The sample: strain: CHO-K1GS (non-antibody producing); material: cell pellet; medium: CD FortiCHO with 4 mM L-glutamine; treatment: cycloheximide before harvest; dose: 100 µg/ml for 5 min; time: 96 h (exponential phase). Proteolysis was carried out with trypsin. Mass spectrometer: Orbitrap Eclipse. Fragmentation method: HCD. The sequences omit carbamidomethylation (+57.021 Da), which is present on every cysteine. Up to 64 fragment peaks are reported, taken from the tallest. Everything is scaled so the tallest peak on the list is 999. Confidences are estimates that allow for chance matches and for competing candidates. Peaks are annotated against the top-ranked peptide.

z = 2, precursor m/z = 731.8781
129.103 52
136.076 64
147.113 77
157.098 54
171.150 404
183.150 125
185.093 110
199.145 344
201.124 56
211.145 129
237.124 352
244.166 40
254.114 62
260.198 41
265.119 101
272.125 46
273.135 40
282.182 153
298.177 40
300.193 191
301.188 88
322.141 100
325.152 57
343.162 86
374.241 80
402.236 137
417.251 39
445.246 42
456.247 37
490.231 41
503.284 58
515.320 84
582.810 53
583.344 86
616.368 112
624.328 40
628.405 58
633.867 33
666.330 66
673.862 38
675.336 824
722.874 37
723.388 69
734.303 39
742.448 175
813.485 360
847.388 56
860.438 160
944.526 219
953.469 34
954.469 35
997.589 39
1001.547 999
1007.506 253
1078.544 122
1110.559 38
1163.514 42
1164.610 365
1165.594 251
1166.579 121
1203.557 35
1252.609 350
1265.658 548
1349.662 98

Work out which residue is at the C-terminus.
Lysine, symbol K.

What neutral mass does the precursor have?
1461.742 Da, found by subtracting 1.00728 from the m/z and multiplying the difference by 2.

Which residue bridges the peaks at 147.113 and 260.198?
The distance between the peaks is 113.085, which fits the residue mass of leucine or isoleucine (L/I), 113.084.

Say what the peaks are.
m/z 129.103: y1-H2O
m/z 147.113: y1
m/z 183.150: a2
m/z 211.145: b2
m/z 254.114: internal PSS-H2O
m/z 260.198: y2
m/z 272.125: internal PSS
m/z 298.177: b3
m/z 343.162: internal PSSA
m/z 374.241: y3
m/z 456.247: b5
m/z 490.231: internal PSSAF
m/z 503.284: y4
m/z 616.368: y5
m/z 666.330: y12-H2O^2
m/z 675.336: y12^2
m/z 722.874: prec-H2O^2
m/z 847.388: b8
m/z 860.438: y7
m/z 1007.506: y8
m/z 1078.544: y9
m/z 1203.557: b11
m/z 1252.609: y11
m/z 1349.662: y12

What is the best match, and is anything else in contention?
IPSSAFEDLENLK (very strong, 99%)
Probable second peptide in the scan: VVTYGMANLLTGPK/2 at m/z 732.40, with b2 199.145, y2 244.166, b3 300.193, y3 301.188, y4 402.236, y5 515.320, y6 628.405, y7 742.448, y8 813.485, y9 944.526, y10 1001.547, y11 1164.610, y12 1265.658